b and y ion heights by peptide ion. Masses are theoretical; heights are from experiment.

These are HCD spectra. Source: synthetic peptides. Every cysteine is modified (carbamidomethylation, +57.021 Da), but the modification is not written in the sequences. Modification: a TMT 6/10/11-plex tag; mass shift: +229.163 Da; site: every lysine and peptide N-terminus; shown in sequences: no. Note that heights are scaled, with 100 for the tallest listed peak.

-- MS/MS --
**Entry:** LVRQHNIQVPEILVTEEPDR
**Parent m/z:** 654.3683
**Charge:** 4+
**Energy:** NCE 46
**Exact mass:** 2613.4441
      mass norm. int.        ion
================================
  175.1190       35.0         y1
  290.1459        2.0         y2
  326.5329        3.0      b6^3+
  343.2543        3.0         b1
  364.2276        2.0      b7^3+
  387.1987       28.0         y3
  406.9138        4.0      b8^3+
  432.2743        7.0      b5^2+
  442.3227        1.0         b2
  489.2957       47.0      b6^2+
  516.2413       13.0         y4
  545.8378       32.0      b7^2+
  598.4238        2.0         b3
  609.8671      100.0      b8^2+
  645.2839        9.0         y5
  659.4012       28.0      b9^2+
  707.9277        3.0     b10^2+
  746.3315       21.0         y6
  772.4490       17.0     b11^2+
  845.4000       11.0         y7
  863.5413        2.0         b5
  958.4840        4.0         y8
  977.5842        2.0         b6
 1090.6683        2.0         b7
 1218.7268        2.0         b8
 1317.7953        1.0         b9

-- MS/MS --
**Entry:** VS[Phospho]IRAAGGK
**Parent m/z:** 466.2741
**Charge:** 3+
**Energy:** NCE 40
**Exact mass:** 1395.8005
      mass norm. int.        ion
================================
  217.1522        6.0      y2^2+
  281.1815        3.0      y4^2+
  329.2386       24.0         b1
  376.2757       39.0         y1
  383.2147        6.0      b4^2+
  394.7506       17.0      y6^2+
  433.2972       57.0         y2
  451.2927       62.0      y7^2+
  490.3187      100.0         y3
  496.2370        3.0         b2
  561.3558       48.0         y4
  632.3929       52.0         y5

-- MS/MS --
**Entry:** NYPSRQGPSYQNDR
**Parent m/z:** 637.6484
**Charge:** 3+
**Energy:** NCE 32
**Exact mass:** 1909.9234
      mass norm. int.        ion
================================
  175.1190       61.0         y1
  290.1459        4.0         y2
  344.2131        9.0         b1
  404.1888        3.0         y3
  424.2348       22.0      b5^2+
  440.2014        6.0      y7^2+
  468.7121        4.0      y8^2+
  488.2641        6.0      b6^2+
  507.2765       21.0         b2
  516.7748        6.0      b7^2+
  532.2474        4.0         y4
  532.7414        1.0      y9^2+
  565.3012        1.0      b8^2+
  608.8173       11.0      b9^2+
  610.7920        2.0     y10^2+
  654.3080        1.0     y11^2+
  690.3489       13.0     b10^2+
  691.3613        7.0         b4
  695.3107        5.0         y5
  702.8344       13.0     y12^2+
  754.3782       15.0     b11^2+
  782.3428        6.0         y6
  784.3660       11.0     y13^2+
  811.3997       10.0     b12^2+
  868.9131      100.0     b13^2+
  879.3955       28.0         y7
  936.4170       16.0         y8
 1064.4756       10.0         y9

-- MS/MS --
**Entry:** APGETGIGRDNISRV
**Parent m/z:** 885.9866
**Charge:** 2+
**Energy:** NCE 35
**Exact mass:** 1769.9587
      mass norm. int.        ion
================================
  274.1874        3.0         y2
  301.2073      100.0         b1
  361.2194        5.0         y3
  398.2601        3.0         b2
  455.2816        4.0         b3
  474.3035        3.0         y4
  515.2936        2.0      y9^2+
  534.8036        3.0      b9^2+
  543.8044        4.0     y10^2+
  584.3242       24.0         b4
  588.3464       67.0         y5
  592.3171        4.0     b10^2+
  594.3282       16.0     y11^2+
  649.3386        5.0     b11^2+
  685.3718        5.0         b5
  703.3734       13.0         y6
  705.8806        3.0     b12^2+
  735.8866       37.0     y14^2+
  742.3933        5.0         b6
  749.3966        4.0     b13^2+
  827.4471       79.0     b14^2+
  855.4774       17.0         b7
  912.4988        3.0         b8
  916.4959        2.0         y8
 1068.6000        8.0         b9
 1086.6014        5.0        y10
 1183.6268       33.0        b10
 1187.6492        6.0        y11
 1410.7539        4.0        b12
 1470.7660       10.0        y14
 1497.7859        3.0        b13

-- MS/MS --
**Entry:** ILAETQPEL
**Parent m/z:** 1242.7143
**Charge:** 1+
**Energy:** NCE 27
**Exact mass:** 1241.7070
      mass norm. int.        ion
================================
  343.2543        8.0         b1
  358.1973        6.0         y3
  456.3383       11.0         b2
  527.3754       13.0         b3
  656.4180       27.0         b4
  757.4657       25.0         b5
  885.5243      100.0         b6
  900.4673        2.0         y8
  982.5771        2.0         b7
 1111.6196       10.0         b8

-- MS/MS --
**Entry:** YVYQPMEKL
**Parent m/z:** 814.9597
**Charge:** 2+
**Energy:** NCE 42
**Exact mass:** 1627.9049
      mass norm. int.        ion
================================
  393.2336      100.0         b1
  489.3598       21.0         y2
  492.3019       58.0         b2
  618.4024       10.0         y3
  655.3653       28.0         b3
  749.4429        5.0         y4
  783.4238       22.0         b4
  846.4957       37.0         y5
  974.5542        2.0         y6
 1011.5171        2.0         b6
 1137.6176        3.0         y7
 1140.5597        1.0         b7
 1236.6859        2.0         y8

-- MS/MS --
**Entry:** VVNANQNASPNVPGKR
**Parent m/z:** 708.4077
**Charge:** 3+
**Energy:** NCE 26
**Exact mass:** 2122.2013
      mass norm. int.        ion
================================
  175.1190       16.0         y1
  329.2386       58.0         b1
  343.7292       53.0      y4^2+
  393.2634        6.0      y5^2+
  428.3070       29.0         b2
  498.8112       71.0      y7^2+
  542.3273       44.0      y8^2+
  577.8458       14.0      y9^2+
  613.3871       21.0         b4
  634.8672       20.0     y10^2+
  686.4510       52.0         y4
  727.4300       23.0         b5
  755.9180       19.0     y12^2+
  791.4366       21.0     y13^2+
  848.4580       61.0     y14^2+
  855.4886       27.0         b6
  897.9922      100.0     y15^2+
  969.5315        9.0         b7
  975.0521       30.0     b15^2+
  996.6152       66.0         y7
 1040.5686       17.0         b8
 1083.6472       27.0         y8
 1127.6007       41.0         b9
 1154.6843       11.0         y9
 1437.7648        9.0        b12

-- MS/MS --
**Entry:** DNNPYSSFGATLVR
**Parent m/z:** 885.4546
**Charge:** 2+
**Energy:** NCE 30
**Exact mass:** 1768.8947
      mass norm. int.        ion
================================
  175.1190       67.9         y1
  274.1874        7.4         y2
  345.1971       71.6         b1
  387.2714        8.6         y3
  459.2401       38.3         b2
  488.3191        8.6         y4
  573.2830      100.0         b3
  616.3777       17.3         y6
  670.3358       11.1         b4
  763.4461       11.1         y7
  833.3991       24.7         b5
  850.4781       17.3         y8
  920.4312       25.9         b6
  937.5101       27.1         y9
 1007.4631       12.3         b7
 1100.5735        8.6        y10
 1154.5316        9.9         b8
 1197.6262       71.6        y11
 1211.5530        3.7         b9
 1282.5901       12.3        b10
 1311.6692       11.1        y12
 1383.6378        9.9        b11
 1425.7122       32.1        y13
 1496.7219        7.4        b12
 1595.7903       11.1        b13